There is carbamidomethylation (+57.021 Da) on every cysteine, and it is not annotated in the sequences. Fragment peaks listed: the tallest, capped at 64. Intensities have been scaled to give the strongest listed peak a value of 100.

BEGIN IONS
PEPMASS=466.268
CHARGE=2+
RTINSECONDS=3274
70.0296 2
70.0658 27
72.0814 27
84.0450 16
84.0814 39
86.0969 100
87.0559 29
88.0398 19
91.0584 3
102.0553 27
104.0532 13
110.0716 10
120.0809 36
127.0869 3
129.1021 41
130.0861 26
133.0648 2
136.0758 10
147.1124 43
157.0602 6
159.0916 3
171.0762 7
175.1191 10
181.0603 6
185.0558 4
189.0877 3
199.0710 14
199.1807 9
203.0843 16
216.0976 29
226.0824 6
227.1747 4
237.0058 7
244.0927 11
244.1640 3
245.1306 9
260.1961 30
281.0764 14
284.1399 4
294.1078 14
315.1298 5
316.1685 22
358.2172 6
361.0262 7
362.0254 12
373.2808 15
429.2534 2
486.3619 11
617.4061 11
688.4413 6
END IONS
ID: NEAMLLLK
Match confidence: 0.99
Could also be: none in contention
PTMs: none; Molecular formula: C41H74N10O12S; Cleavages seen: 6 of 7; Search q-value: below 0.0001; Residues whose order the peaks leave open: N1-E2
Fragment matches:
84.0450: immonium E-H2O
84.0814: immonium K-NH3
86.0969: immonium L/I
87.0559: a1
102.0553: immonium E
104.0532: immonium M
129.1021: y1-H2O
130.0861: y1-NH3
147.1124: y1
199.1807: internal LL-CO
203.0843: internal AM
216.0976: a2
226.0824: b2-H2O
227.1747: internal LL
244.0927: b2
245.1306: internal ML
260.1961: y2
315.1298: b3
316.1685: internal AML
358.2172: internal MLL
373.2808: y3
429.2534: internal AMLL
486.3619: y4
617.4061: y5
688.4413: y6

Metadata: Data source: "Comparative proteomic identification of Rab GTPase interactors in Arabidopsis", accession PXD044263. The sample is from Arabidopsis thaliana. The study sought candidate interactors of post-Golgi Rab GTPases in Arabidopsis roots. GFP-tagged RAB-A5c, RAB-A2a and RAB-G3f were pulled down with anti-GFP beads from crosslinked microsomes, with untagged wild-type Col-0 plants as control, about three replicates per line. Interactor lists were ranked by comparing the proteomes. Sample details: strain: Col-0; material: roots; treatment: naphthyl acetic acid; dose: 5 µM; time: 3 days after treatment (17 days growth); medium: 0.3x Murashige and Skoog, 1% sucrose, liquid; extract: anti-GFP co-immunoprecipitation of crosslinked microsomes. The proteins underwent trypsin digestion. Acquisition was done on Q Exactive.